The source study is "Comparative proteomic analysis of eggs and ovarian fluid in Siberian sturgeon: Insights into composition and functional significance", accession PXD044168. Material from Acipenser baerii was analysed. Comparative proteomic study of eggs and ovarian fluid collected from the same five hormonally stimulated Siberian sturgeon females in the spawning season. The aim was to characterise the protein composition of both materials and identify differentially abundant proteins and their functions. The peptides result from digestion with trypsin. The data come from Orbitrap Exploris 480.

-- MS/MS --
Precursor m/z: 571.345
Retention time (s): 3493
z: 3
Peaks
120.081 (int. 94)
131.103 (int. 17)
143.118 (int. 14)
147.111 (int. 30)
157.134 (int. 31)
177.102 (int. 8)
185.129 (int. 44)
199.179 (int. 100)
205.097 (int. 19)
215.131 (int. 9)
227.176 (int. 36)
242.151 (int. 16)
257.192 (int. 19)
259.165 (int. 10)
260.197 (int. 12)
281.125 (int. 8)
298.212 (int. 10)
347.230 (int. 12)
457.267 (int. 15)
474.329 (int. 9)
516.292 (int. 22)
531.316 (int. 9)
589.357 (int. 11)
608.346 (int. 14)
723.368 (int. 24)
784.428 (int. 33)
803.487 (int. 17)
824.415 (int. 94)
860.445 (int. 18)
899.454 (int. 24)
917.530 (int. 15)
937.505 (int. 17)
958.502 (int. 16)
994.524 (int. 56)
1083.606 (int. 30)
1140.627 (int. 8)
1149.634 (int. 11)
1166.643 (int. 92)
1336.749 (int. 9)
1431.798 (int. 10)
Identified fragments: [(147.111, "y1+"), (199.179, "a2+"), (227.176, "b2+"), (260.197, "y2+"), (298.212, "internal-ILA"), (474.329, "y4+"), (589.357, "y5+"), (803.487, "y7+"), (917.530, "y8+"), (1083.606, "y10-H2O+")]
Call: IILAVTSPNTIDTLIK 0.90
Modified residues: none
Formula: C78H138N18O24
Monoisotopic mass: 1711.0131 Da
Explained intensity: 26%
From protein: Vitellogenin (E1AW13)
Residues: 1419-1434
Precursor neutral mass: 1711.013 Da
Residues whose order the peaks leave open: L3-P8, T10-I11, T13-L14
Likely also present: FGITDNFSLK, charge 2, m/z 571.30; its peaks: b2+ 205.097, y3+ 347.230, y6+ 723.368, y7+ 824.415, y8+ 937.505, y9+ 994.524